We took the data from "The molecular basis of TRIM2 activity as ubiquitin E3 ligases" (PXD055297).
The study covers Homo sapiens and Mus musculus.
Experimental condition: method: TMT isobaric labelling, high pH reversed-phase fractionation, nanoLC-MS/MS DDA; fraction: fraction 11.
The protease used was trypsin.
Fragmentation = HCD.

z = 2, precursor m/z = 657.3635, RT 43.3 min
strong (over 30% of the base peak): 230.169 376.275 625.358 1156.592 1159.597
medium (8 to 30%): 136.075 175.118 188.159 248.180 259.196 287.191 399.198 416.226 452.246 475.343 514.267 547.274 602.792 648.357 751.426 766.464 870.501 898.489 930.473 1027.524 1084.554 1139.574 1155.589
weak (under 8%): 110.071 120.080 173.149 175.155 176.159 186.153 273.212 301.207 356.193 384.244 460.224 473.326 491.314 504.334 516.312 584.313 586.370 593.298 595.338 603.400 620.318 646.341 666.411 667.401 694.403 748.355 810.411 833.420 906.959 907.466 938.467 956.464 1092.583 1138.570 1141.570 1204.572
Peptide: (tmt)-GPPGGVGFPGSR
Confidence in the match: near certain, 99%
Mods: a TMT 6/10/11-plex tag on the N-terminus
Theoretical neutral mass: 1312.7091 Da
Mass error: +2.6 ppm
Measured neutral mass: 1312.712 Da
Interpreted peaks:
- 120.080: immonium F
- 175.118: y1
- 230.169: tag ion
- 259.196: a1
- 287.191: b1
- 384.244: b2
- 399.198: y4-NH3
- 416.226: y4
- 514.267: y11++
- 595.338: b5
- 620.318: y6
- 648.357: precursor-H2O++
- 666.411: a6
- 694.403: b6
- 751.426: b7
- 833.420: y9
- 870.501: a8
- 898.489: b8
- 930.473: y10
- 1027.524: y11